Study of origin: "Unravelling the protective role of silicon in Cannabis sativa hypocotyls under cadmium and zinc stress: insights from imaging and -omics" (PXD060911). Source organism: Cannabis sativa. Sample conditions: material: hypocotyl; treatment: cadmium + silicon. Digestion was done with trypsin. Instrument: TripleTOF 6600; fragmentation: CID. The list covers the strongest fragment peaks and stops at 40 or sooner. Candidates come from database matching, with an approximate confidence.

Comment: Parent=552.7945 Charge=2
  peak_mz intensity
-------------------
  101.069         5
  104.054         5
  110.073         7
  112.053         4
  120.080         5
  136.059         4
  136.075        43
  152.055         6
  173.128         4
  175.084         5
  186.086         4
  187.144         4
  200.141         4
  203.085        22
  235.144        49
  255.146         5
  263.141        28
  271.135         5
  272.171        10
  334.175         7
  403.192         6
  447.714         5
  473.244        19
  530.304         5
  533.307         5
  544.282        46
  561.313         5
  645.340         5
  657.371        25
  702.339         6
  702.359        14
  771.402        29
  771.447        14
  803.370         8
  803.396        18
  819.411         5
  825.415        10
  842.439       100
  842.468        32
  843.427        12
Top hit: YVANLASNPR
Estimated probability: 99%
Calculated monoisotopic mass: 1103.5724 Da | Precursor error: +1.9 ppm | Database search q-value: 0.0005 | Residues whose order the peaks leave open: Y1-V2, S7-N8, P9-R10
Assignments: 136.075 [immonium Y], 186.086 [int. AN], 235.144 [a2], 255.146 [y2-NH3], 263.141 [b2], 272.171 [y2], 334.175 [b3], 473.244 [y4], 533.307 [a5], 544.282 [y5], 561.313 [b5], 657.371 [y6], 702.339 [b7-NH3], 771.402 [y7], 825.415 [y8-NH3], 842.439 [y8]